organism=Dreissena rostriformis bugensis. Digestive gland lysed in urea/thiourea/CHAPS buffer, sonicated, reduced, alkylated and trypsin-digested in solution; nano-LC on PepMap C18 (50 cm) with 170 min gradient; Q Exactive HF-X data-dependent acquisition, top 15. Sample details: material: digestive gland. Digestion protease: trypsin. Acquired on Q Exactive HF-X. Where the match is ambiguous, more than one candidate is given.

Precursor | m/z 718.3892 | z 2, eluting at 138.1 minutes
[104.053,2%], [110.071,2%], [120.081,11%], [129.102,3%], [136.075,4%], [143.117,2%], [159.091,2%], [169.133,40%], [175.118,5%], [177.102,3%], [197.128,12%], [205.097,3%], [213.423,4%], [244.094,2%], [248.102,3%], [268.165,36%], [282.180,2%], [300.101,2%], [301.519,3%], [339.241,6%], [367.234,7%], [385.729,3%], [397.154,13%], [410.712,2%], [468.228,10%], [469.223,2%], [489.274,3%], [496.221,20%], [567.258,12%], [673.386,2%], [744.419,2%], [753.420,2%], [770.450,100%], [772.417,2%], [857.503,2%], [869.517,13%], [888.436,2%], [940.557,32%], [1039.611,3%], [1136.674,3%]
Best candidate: C[Pyro-carbamidomethyl]GVPVAVPALTVNR 0.70
Fragment matches: {"175.118": "y(1)", "489.274": "y(4)", "770.450": "y(7)", "385.729": "y(7)^2", "869.517": "y(8)", "940.557": "y(9)", "1136.674": "y(11)", "300.101": "b(3)", "397.154": "b(4)", "496.221": "b(5)", "567.258": "b(6)", "753.420": "y(7)-NH3", "468.228": "a(5)", "169.133": "int. VP-CO", "197.128": "int. VP", "268.165": "int. PVA", "282.180": "int. PAL", "367.234": "int. VPVA"}